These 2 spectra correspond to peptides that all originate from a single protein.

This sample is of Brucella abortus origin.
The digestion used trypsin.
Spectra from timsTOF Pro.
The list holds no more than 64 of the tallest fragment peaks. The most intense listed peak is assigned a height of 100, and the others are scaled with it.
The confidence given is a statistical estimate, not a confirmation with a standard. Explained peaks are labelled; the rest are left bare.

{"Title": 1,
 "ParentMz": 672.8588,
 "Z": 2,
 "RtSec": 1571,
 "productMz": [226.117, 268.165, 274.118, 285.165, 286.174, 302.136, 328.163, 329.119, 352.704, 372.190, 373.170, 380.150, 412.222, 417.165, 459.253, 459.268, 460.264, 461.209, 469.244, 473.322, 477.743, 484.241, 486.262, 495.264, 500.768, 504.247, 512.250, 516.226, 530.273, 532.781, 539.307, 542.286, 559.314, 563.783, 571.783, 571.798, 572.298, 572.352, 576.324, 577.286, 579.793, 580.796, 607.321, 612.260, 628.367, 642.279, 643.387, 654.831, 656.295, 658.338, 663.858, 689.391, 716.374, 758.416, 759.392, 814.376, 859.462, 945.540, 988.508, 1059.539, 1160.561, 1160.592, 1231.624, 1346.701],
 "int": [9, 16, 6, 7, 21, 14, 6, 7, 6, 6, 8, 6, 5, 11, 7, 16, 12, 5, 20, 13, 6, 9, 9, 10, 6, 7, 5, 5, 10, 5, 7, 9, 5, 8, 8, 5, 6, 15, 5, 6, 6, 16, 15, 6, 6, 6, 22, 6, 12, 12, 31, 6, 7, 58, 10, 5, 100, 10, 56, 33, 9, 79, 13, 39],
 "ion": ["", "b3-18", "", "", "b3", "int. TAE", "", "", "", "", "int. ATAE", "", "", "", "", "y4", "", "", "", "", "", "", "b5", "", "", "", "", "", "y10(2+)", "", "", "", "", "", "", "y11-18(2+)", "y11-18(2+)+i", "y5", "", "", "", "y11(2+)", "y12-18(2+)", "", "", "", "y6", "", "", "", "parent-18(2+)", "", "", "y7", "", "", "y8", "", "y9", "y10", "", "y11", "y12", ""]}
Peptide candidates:
#1 IATAETDAINAVR [99%]

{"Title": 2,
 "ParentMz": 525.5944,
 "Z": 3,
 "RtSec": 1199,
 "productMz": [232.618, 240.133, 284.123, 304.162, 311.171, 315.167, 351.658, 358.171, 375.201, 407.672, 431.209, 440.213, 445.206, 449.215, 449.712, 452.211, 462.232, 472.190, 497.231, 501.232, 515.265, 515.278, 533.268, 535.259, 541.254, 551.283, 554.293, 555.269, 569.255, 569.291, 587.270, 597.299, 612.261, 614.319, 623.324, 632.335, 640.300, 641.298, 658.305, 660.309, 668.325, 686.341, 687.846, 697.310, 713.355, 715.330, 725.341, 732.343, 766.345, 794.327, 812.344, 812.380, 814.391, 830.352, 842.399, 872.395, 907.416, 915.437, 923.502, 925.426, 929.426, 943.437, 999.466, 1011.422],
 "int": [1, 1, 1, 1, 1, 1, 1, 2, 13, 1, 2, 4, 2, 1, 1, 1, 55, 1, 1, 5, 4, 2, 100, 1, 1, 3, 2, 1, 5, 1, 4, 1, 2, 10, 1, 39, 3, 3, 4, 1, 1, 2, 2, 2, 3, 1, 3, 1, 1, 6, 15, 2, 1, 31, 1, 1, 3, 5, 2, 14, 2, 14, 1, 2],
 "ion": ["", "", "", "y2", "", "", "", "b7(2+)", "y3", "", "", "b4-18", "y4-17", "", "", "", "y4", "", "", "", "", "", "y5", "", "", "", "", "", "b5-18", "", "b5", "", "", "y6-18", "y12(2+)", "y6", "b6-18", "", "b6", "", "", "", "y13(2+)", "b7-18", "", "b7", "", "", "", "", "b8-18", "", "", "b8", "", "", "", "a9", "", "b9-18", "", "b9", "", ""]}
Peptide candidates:
#1 EAEKEAGDIVASAER [99%]

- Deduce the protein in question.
  ATP synthase subunit b 2 (atpF2, Q2YMC4).

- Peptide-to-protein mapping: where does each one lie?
  EAEKEAGDIVASAER (65-79), IATAETDAINAVR (107-119).

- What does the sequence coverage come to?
  The peptides cover 28 of the 159 residues, i.e. 18%.